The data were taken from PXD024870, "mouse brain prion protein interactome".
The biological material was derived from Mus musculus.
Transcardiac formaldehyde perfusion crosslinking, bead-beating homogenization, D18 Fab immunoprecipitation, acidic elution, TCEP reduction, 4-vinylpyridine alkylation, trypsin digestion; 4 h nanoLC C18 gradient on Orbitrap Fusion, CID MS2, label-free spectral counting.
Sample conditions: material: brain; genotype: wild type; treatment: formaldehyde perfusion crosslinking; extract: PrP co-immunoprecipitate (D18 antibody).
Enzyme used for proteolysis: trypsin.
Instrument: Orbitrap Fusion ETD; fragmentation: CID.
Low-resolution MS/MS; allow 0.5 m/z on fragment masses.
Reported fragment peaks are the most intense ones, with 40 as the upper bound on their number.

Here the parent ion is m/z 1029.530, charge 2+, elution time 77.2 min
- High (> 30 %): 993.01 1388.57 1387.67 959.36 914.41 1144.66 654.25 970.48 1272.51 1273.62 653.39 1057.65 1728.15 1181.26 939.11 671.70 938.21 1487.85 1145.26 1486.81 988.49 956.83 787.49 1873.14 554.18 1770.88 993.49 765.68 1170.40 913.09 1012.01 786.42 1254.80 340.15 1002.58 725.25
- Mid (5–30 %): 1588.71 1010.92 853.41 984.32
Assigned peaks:
y8	970.48
y9 +S	1057.65
y10 +S	1144.66
y11 +K	1272.51
y12 +D	1387.67
y13 +V	1486.81
y17	1873.14
b7	671.70
b8 +D	786.42
b17	1770.88
b4-H2O	340.15
b7-H2O	653.39
y11 13C	1273.62
y12 13C	1388.57
y13 13C	1487.85
Shortlist:
1. GKATLTVDKSSSTAYMELR | low, 60%
2. GKATLTVDKSSSATYMELR | very low, 30%
The fragments do not clearly separate these candidates.
Neutral mass: 2057.045 Da